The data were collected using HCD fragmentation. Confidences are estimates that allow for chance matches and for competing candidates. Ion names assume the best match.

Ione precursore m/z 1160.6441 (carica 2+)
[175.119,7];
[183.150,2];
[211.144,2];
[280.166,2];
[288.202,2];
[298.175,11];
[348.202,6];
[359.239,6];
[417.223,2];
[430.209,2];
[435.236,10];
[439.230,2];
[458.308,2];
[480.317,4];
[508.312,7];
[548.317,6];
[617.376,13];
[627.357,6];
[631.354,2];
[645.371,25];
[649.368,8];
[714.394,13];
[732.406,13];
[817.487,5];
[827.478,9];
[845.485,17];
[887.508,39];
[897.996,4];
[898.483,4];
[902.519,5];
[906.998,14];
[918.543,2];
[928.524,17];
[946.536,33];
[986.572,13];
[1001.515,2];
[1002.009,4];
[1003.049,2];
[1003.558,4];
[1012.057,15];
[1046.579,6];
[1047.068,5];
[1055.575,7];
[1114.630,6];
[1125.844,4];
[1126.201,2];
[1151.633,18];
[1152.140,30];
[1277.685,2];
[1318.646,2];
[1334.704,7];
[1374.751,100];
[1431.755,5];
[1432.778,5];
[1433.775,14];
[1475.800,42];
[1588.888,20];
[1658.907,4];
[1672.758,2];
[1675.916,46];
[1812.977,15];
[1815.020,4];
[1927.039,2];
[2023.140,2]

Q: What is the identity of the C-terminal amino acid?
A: R, that is, arginine.

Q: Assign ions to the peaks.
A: 175.119: y1+ | 183.150: a2+ | 211.144: b2+ | 280.166: b3-H2O+ | 288.202: y2+ | 298.175: b3+ | 348.202: int PLH | 359.239: y3+ | 430.209: int PFNA | 435.236: int SPLH | 439.230: int HSLT | 458.308: y4+ | 480.317: a5+ | 508.312: b5+ | 548.317: int PLHSL | 617.376: a6+ | 627.357: b6-H2O+ | 645.371: b6+ | 649.368: int PLHSLT | 714.394: b7-H2O+ | 732.406: b7+ | 817.487: a8+ | 827.478: b8-H2O+ | 845.485: b8+ | 887.508: y8+ | 898.483: y16-NH3++ | 906.998: y16++ | 918.543: a9+ | 928.524: b9-H2O+ | 946.536: b9+ | 986.572: y9+ | 1003.049: y18-H2O++ | 1003.558: y18-H2O++ 13C | 1012.057: y18++ | 1046.579: y19-H2O++ | 1047.068: y19-NH3++ | 1055.575: y19++ | 1114.630: y10+ | 1151.633: parent-H2O++ | 1152.140: parent-H2O++ 13C | 1334.704: b12+ | 1374.751: y12+ | 1433.775: b13+ | 1475.800: y13+ | 1588.888: y14+ | 1675.916: y15+ | 1812.977: y16+

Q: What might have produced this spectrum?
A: PLSPLHSLTPYQVPFNAVALR [99%]

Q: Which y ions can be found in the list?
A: y1, y2, y3, y4, y8, y9, y10, y12, y13, y14, y15, y16, y18 and y19.

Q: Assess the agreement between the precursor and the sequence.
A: Using the theoretical m/z of 1160.6442, one obtains an error of -0.1 ppm.